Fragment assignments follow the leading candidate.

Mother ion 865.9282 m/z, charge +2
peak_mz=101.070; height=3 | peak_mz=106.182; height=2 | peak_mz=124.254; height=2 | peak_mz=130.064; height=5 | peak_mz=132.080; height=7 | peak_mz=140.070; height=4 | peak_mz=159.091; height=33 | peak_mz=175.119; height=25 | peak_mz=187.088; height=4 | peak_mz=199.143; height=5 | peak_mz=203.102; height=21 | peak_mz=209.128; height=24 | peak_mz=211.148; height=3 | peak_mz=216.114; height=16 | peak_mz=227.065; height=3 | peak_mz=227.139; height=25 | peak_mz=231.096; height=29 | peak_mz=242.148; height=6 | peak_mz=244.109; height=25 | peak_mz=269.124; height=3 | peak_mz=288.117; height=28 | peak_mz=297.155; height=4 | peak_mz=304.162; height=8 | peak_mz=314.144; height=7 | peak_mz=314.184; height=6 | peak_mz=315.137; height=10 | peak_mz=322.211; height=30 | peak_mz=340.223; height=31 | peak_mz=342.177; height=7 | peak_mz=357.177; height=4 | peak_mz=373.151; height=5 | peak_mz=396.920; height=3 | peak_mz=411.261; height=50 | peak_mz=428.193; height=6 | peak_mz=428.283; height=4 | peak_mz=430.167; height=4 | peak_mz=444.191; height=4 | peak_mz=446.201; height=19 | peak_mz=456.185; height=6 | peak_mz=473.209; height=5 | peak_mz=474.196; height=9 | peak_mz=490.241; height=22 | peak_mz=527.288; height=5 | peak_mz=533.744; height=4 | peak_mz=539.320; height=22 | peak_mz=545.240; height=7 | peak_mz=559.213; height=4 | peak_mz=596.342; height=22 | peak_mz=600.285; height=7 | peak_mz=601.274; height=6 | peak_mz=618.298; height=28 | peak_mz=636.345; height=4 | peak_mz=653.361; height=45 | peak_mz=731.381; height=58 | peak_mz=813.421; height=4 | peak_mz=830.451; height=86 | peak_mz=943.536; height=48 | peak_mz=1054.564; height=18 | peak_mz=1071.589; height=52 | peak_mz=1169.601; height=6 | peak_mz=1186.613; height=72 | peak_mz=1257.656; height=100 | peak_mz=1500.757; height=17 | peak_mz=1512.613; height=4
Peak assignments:
175.119 → y(1)
304.162 → y(2)
490.241 → y(3)
618.298 → y(4)
731.381 → y(5)
830.451 → y(6)
943.536 → y(7)
1071.589 → y(8)
1186.613 → y(9)
1257.656 → y(10)
1500.757 → y(12)
231.096 → b(2)
288.117 → b(3)
474.196 → b(4)
545.240 → b(5)
473.209 → y(3)-NH3
600.285 → y(4)-H2O
601.274 → y(4)-NH3
813.421 → y(6)-NH3
1054.564 → y(8)-NH3
527.288 → y(8)-H2O++
1169.601 → y(9)-NH3
456.185 → b(4)-H2O
203.102 → a(2)
446.201 → a(4)
216.114 → GW-CO internal
242.148 → QI internal
244.109 → GW internal
357.177 → DQI internal
373.151 → EGW internal
101.070 → imm Q
159.091 → imm W
Assignment: TEGWADQIVLQWER 99%
Modifications: none; Calculated mass: 1729.8424 Da; Precursor error: -0.3 ppm; Intensity explained: 68%; Cleavages seen: 12 of 13; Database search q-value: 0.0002; Observed mass: 1729.842 Da; Order taken from the database: T1-E2

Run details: The digestion used trypsin. Data acquired on Orbitrap Fusion Lumos.